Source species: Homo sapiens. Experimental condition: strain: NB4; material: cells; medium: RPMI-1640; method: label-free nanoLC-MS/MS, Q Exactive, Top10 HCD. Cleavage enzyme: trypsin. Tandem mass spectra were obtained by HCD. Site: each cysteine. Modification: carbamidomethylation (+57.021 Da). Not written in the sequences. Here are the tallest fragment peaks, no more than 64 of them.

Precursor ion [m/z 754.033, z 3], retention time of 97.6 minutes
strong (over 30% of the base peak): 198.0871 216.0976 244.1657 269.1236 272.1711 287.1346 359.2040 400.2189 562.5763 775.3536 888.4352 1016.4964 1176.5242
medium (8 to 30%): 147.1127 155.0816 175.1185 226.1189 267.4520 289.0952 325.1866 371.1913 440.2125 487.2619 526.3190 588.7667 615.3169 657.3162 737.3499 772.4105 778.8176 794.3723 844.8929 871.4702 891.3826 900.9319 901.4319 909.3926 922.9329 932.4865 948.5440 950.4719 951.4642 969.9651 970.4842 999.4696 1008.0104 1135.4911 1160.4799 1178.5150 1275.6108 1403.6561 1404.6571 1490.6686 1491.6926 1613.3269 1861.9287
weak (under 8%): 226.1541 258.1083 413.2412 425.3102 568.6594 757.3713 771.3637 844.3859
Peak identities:
175.1185	y1 +R
272.1711	y2 +P
359.2040	y3 +S
487.2619	y4 +Q
615.3169	y5 +Q
775.3536	y6 +C
888.4352	y7 +L
1016.4964	y8 +Q
1176.5242	y9 +C
588.7667	y9²⁺
1403.6561	y11 +QV
1490.6686	y12 +S
216.0976	b2 +[+43.0058]-AT
287.1346	b3 +A
400.2189	b4 +L
657.3162	b6 +QE
999.4696	y8-NH3
198.0871	b2-H2O
269.1236	b3-H2O
258.1083	int(QE)
289.0952	int(CQ)
371.1913	int(LQE)
1404.6571	y11 iso1
Best match: [+43.0058]-ATALQEISQVCQLCQQSPR - 0.99
Mods: carbamylation on the N-terminus
Calculated mass: 2259.0736 Da
Share of listed intensity explained: 57%
Protein match: MAU2 chromatid cohesion factor homolog (MAU2, Q9Y6X3)
Protein positions: 354-372
Species: Homo sapiens
Order not shown by the fragments: A1-T2, Q5-E6, Q9-V10